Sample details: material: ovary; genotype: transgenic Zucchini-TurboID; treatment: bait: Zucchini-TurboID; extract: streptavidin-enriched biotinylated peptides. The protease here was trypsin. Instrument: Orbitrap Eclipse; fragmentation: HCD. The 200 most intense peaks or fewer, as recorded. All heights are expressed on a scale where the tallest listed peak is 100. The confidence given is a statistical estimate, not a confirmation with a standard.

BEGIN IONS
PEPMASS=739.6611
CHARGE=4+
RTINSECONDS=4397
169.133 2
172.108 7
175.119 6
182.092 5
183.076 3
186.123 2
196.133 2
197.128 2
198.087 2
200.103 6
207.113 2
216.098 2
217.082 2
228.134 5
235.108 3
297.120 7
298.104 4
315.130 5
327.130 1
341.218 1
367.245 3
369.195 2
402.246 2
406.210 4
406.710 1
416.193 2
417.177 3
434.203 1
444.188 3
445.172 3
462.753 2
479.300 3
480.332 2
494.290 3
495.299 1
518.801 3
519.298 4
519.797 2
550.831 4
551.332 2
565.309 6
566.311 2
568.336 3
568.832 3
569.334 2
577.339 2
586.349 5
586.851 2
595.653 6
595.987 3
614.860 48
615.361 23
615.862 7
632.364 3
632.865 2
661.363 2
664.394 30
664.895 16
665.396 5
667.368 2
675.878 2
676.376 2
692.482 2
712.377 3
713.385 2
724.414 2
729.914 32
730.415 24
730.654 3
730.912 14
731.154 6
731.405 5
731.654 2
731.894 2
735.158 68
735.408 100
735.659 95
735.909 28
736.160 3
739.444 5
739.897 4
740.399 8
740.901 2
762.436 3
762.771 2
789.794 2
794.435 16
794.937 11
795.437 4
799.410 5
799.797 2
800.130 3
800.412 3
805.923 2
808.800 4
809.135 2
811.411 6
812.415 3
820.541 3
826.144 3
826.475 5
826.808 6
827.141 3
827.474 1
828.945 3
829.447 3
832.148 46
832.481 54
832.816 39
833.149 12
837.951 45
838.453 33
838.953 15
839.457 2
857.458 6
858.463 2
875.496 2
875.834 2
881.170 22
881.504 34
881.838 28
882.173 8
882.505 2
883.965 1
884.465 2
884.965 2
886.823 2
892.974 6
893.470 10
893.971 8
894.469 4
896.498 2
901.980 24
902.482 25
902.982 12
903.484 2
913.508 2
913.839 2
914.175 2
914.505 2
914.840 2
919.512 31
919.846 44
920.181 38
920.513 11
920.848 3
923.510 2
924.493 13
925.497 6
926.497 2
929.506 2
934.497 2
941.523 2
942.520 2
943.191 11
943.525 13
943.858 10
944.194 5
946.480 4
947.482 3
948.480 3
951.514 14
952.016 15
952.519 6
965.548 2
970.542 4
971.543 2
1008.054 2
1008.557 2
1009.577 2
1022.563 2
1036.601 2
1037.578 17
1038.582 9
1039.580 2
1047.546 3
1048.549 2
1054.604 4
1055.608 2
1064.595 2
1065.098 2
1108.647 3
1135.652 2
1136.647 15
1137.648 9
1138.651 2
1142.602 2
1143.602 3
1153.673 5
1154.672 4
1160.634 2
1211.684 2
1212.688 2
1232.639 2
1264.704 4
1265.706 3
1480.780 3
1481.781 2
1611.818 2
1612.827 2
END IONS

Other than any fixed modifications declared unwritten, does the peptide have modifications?
Negative.

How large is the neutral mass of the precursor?
Computed: 2954.615 Da. Method: (m/z − 1.00728) × 4.

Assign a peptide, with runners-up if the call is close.
QADFPLRILVQSEMVGAIIGRQGSTIR - 99%

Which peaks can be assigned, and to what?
{"175.119": "y1", "661.363": "y6", "494.290": "y9 2+", "550.831": "y10 2+", "586.349": "y11 2+", "614.860": "y12 2+", "664.394": "y13 2+", "729.914": "y14 2+", "794.435": "y15 2+", "837.951": "y16 2+", "901.980": "y17 2+", "951.514": "y18 2+", "1008.054": "y19 2+", "1064.595": "y20 2+", "799.797": "y22 3+", "832.148": "y23 3+", "881.170": "y24 3+", "919.512": "y25 3+", "943.191": "y26 3+", "200.103": "b2", "315.130": "b3", "941.523": "b8", "1054.604": "b9", "1153.673": "b10", "577.339": "b10 2+", "892.974": "b16 2+", "186.123": "y3-H2O 2+", "857.458": "y8-NH3", "970.542": "y9-NH3", "1211.684": "y12-NH3", "828.945": "y16-H2O 2+", "893.470": "y17-NH3 2+", "182.092": "b2-H2O", "183.076": "b2-NH3", "297.120": "b3-H2O", "298.104": "b3-NH3", "444.188": "b4-H2O", "445.172": "b4-NH3", "811.411": "b7-NH3", "406.210": "b7-NH3 2+", "923.510": "b8-H2O", "924.493": "b8-NH3", "462.753": "b8-NH3 2+", "1036.601": "b9-H2O", "1037.578": "b9-NH3", "518.801": "b9-H2O 2+", "1135.652": "b10-H2O", "1136.647": "b10-NH3", "568.336": "b10-H2O 2+", "1264.704": "b11-NH3", "632.364": "b11-H2O 2+", "675.878": "b12-H2O 2+", "1480.780": "b13-NH3", "1611.818": "b14-NH3", "805.923": "b14-H2O 2+", "883.965": "b16-H2O 2+", "884.465": "b16-NH3 2+", "172.108": "a2", "735.158": "p-H2O 4+", "735.408": "p-NH3 4+", "198.087": "internal-QS-H2O", "216.098": "internal-QS", "217.082": "internal-SE", "228.134": "internal-VQ", "341.218": "internal-LVQ", "367.245": "internal-PLR", "417.177": "internal-EMVG", "480.332": "internal-PLRI", "692.482": "internal-PLRILV", "406.710": "b7-NH3 2+ isotope", "519.298": "b9-H2O 2+ isotope", "519.797": "b9-H2O 2+ 2nd isotope", "551.332": "y10 2+ isotope", "586.851": "y11 2+ isotope", "615.361": "y12 2+ isotope", "615.862": "y12 2+ 2nd isotope", "632.865": "b11-H2O 2+ isotope", "664.895": "y13 2+ isotope", "665.396": "y13 2+ 2nd isotope", "676.376": "b12-H2O 2+ isotope", "730.415": "y14 2+ isotope", "730.912": "y14 2+ 2nd isotope", "735.659": "p-NH3 4+ isotope", "735.909": "p-NH3 4+ 2nd isotope", "736.160": "p-NH3 4+ 3rd isotope", "794.937": "y15 2+ isotope", "795.437": "y15 2+ 2nd isotope", "800.130": "y22 3+ isotope", "812.415": "b7-NH3 isotope", "829.447": "y16-H2O 2+ isotope", "832.481": "y23 3+ isotope", "832.816": "y23 3+ 2nd isotope", "833.149": "y23 3+ 3rd isotope", "838.453": "y16 2+ isotope", "838.953": "y16 2+ 2nd isotope", "839.457": "y16 2+ 3rd isotope", "858.463": "y8-NH3 isotope", "881.504": "y24 3+ isotope", "881.838": "y24 3+ 2nd isotope", "882.173": "y24 3+ 3rd isotope", "884.965": "b16-NH3 2+ isotope", "893.971": "y17-NH3 2+ isotope", "894.469": "y17-NH3 2+ 2nd isotope", "902.482": "y17 2+ isotope", "902.982": "y17 2+ 2nd isotope", "903.484": "y17 2+ 3rd isotope", "919.846": "y25 3+ isotope", "920.181": "y25 3+ 2nd isotope", "920.513": "y25 3+ 3rd isotope", "925.497": "b8-NH3 isotope", "926.497": "b8-NH3 2nd isotope", "942.520": "b8 isotope", "943.525": "y26 3+ isotope", "943.858": "y26 3+ 2nd isotope", "944.194": "y26 3+ 3rd isotope", "952.016": "y18 2+ isotope", "952.519": "y18 2+ 2nd isotope", "971.543": "y9-NH3 isotope", "1008.557": "y19 2+ isotope", "1038.582": "b9-NH3 isotope", "1039.580": "b9-NH3 2nd isotope", "1055.608": "b9 isotope", "1065.098": "y20 2+ isotope", "1137.648": "b10-NH3 isotope", "1138.651": "b10-NH3 2nd isotope", "1154.672": "b10 isotope", "1212.688": "y12-NH3 isotope", "1265.706": "b11-NH3 isotope", "1481.781": "b13-NH3 isotope", "1612.827": "b14-NH3 isotope"}

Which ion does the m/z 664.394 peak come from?
m/z 664.394 is labelled y13 2+, which refers to the last 13 residues (VGAIIGRQGSTIR), charge 2+.